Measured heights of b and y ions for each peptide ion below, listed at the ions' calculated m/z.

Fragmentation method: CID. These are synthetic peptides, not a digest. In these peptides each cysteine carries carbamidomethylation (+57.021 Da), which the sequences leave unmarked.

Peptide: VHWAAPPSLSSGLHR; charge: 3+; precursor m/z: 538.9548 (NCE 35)
156.593 1 y2²⁺
175.119 3 y1
212.111 1 b3²⁺
213.135 1 y3²⁺
237.135 36 b2
241.645 1 y4²⁺
283.148 1 b5²⁺
285.161 3 y5²⁺
312.178 5 y2
328.677 8 y6²⁺
331.674 4 b6²⁺
380.200 2 b7²⁺
385.219 4 y7²⁺
423.214 23 b3
425.262 4 y3
428.735 1 y8²⁺
477.262 5 y9²⁺
480.259 4 b9²⁺
482.283 15 y4
494.251 6 b4
523.775 11 b10²⁺
525.788 81 y10²⁺
561.307 26 y11²⁺
565.288 18 b5
567.291 1 b11²⁺
569.315 14 y5
595.801 3 b12²⁺
596.825 15 y12²⁺
652.343 2 b13²⁺
656.347 24 y6
662.341 8 b6
689.865 100 y13²⁺
720.873 8 b14²⁺
758.394 2 y14²⁺
759.394 1 b7
769.432 4 y7
846.426 6 b8
856.464 4 y8
953.516 5 y9
959.510 2 b9
1046.542 1 b10
1050.569 5 y10
1121.606 1 y11
1190.595 1 b12
1192.643 1 y12
1303.679 1 b13

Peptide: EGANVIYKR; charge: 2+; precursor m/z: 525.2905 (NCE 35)
175.119 11 y1
187.071 1 b2
258.108 1 b3
290.184 1 y4²⁺
303.214 11 y2
339.719 3 y5²⁺
372.151 3 b4
396.740 13 y6²⁺
432.259 13 y7²⁺
460.769 52 y8²⁺
466.277 62 y3
471.220 8 b5
579.361 100 y4
584.304 4 b6
678.430 24 y5
747.367 2 b7
792.473 12 y6
863.510 2 y7
875.462 2 b8
920.531 1 y8

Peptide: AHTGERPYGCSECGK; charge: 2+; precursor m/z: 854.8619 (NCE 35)
310.151 10 b3
364.165 35 y3
485.230 1 b9²⁺
493.208 4 y4
496.215 11 b5
529.208 4 y9²⁺
565.246 3 b10²⁺
580.240 17 y5
607.258 1 y10²⁺
608.762 1 b11²⁺
652.316 36 b6
673.283 5 b12²⁺
700.290 11 y12²⁺
740.270 7 y6
749.369 4 b7
750.814 100 y13²⁺
753.298 31 b13²⁺
781.809 40 b14²⁺
797.292 25 y7
819.343 27 y14²⁺
912.432 23 b8
960.355 2 y8
969.454 10 b9
1057.408 46 y9
1129.484 10 b10
1213.509 23 y10
1216.516 9 b11
1342.551 2 y11
1345.559 49 b12
1399.573 24 y12
1500.621 18 y13
1505.590 8 b13
1562.611 3 b14

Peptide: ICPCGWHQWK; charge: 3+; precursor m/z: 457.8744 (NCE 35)
147.113 2 y1
167.100 1 y2²⁺
231.129 1 y3²⁺
274.122 17 b2
299.658 1 y4²⁺
333.192 1 y2
371.175 1 b3
392.698 1 y5²⁺
421.209 1 y6²⁺
461.251 1 y3
501.224 2 y7²⁺
520.215 1 b8²⁺
531.205 1 b4
549.751 100 y8²⁺
588.227 1 b5
598.310 2 y4
613.255 1 b9²⁺
629.766 13 y9²⁺
774.306 1 b6
784.389 1 y5
841.410 1 y6
1001.441 1 y7

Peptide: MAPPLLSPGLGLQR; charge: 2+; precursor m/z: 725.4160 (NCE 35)
300.138 1 b3
303.178 1 y2
397.190 1 b4
416.262 1 y3
470.782 1 y9²⁺
473.283 1 y4
510.274 1 b5
527.324 1 y10²⁺
575.851 1 y11²⁺
586.367 1 y5
623.359 5 b6
624.377 100 y12²⁺
643.389 1 y6
659.896 1 y13²⁺
710.391 4 b7
740.441 3 y7
827.473 6 y8
864.465 1 b9
940.557 1 y9
977.549 1 b10
1034.570 1 b11
1053.641 1 y10
1147.654 1 b12
1150.694 2 y11
1247.747 1 y12
1275.713 1 b13
1318.784 1 y13

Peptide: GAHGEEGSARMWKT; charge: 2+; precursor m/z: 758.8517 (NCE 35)
248.160 7 y2
266.125 5 b3
323.146 3 b4
363.146 1 b8²⁺
434.240 3 y3
440.229 16 y7²⁺
452.189 7 b5
476.715 1 b10²⁺
533.261 1 y9²⁺
542.235 5 b11²⁺
565.280 2 y4
581.231 12 b6
626.293 10 y11²⁺
635.275 56 b12²⁺
638.253 3 b7
694.822 56 y12²⁺
699.323 100 b13²⁺
721.381 5 y5
725.285 2 b8
730.341 3 y13²⁺
792.419 3 y6
796.322 4 b9
879.451 4 y7
936.472 16 y8
952.423 8 b10
1065.515 10 y9
1083.464 8 b11
1194.557 6 y10
1251.579 20 y11
1269.543 12 b12
1388.638 1 y12

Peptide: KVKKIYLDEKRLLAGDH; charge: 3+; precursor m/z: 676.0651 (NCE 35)
200.085 1 y4²⁺
228.171 3 b2
271.104 2 y2
299.226 1 b5²⁺
313.169 1 y6²⁺
328.125 3 y3
356.266 5 b3
391.219 1 y7²⁺
399.162 5 y4
455.267 10 y8²⁺
484.361 4 b4
494.813 1 b8²⁺
512.246 3 y5
519.788 22 y9²⁺
559.334 3 b9²⁺
577.302 4 y10²⁺
597.445 6 b5
623.382 2 b10²⁺
625.330 12 y6
633.844 21 y11²⁺
701.432 2 b11²⁺
715.375 14 y12²⁺
760.508 2 b6
771.917 28 y13²⁺
781.432 3 y7
814.517 11 b13²⁺
835.965 32 y14²⁺
850.035 12 b14²⁺
873.592 4 b7
878.546 18 b15²⁺
900.012 39 y15²⁺
909.526 2 y8
936.059 100 b16²⁺
949.547 24 y16²⁺
988.619 15 b8
1038.569 2 y9
1117.662 8 b9
1153.596 1 y10
1245.757 1 b10
1266.680 1 y11
1401.858 1 b11
1429.743 1 y12
1670.922 1 y14

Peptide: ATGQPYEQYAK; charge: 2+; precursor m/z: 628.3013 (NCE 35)
218.150 1 y2
230.114 1 b3
319.661 1 y5²⁺
358.172 20 b4
381.213 3 y3
401.193 1 y6²⁺
449.719 12 y7²⁺
455.225 1 b5
509.272 5 y4
513.748 2 y8²⁺
542.259 8 y9²⁺
592.783 2 y10²⁺
618.288 1 b6
638.314 3 y5
747.331 2 b7
801.378 3 y6
875.389 1 b8
898.430 100 y7
1026.489 1 y8
1038.453 1 b9
1083.510 7 y9
1109.490 2 b10
1184.558 1 y10

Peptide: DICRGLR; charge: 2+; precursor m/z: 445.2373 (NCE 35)
175.119 82 y1
229.118 14 b2
273.129 1 b4²⁺
288.203 12 y2
301.639 6 b5²⁺
331.182 55 y5²⁺
345.224 73 y3
358.181 5 b6²⁺
501.326 6 y4
545.250 22 b4
602.271 28 b5
661.356 13 y5
715.356 100 b6
774.440 1 y6

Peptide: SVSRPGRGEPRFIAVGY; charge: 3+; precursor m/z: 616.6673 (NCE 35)
182.081 4 y1
187.108 2 b2
215.624 1 b4²⁺
239.103 14 y2
274.140 1 b3
338.171 2 y3
370.712 14 b7²⁺
399.222 7 b8²⁺
409.208 1 y4
413.235 2 y7²⁺
430.241 9 b4
463.744 100 b9²⁺
512.270 6 b10²⁺
522.292 2 y5
526.282 13 y9²⁺
527.294 2 b5
554.793 8 y10²⁺
584.315 3 b6
590.321 9 b11²⁺
661.354 1 y12²⁺
663.855 1 b12²⁺
669.361 1 y6
709.881 53 y13²⁺
720.397 3 b13²⁺
740.416 2 b7
755.916 18 b14²⁺
787.931 3 y14²⁺
797.438 91 b8
805.450 18 b15²⁺
825.462 71 y7
831.447 8 y15²⁺
833.960 27 b16²⁺
922.515 67 y8
926.480 2 b9
1023.533 1 b10
1051.557 2 y9
1108.579 8 y10

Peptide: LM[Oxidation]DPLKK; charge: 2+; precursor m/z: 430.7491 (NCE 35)
147.113 11 y1
243.176 2 y4²⁺
261.127 18 b2
275.208 7 y2
300.689 1 y5²⁺
357.696 1 b6²⁺
374.207 18 y6²⁺
376.154 71 b3
388.292 2 y3
473.206 2 b4
485.345 100 y4
586.291 17 b5
600.372 66 y5
714.385 16 b6
747.407 10 y6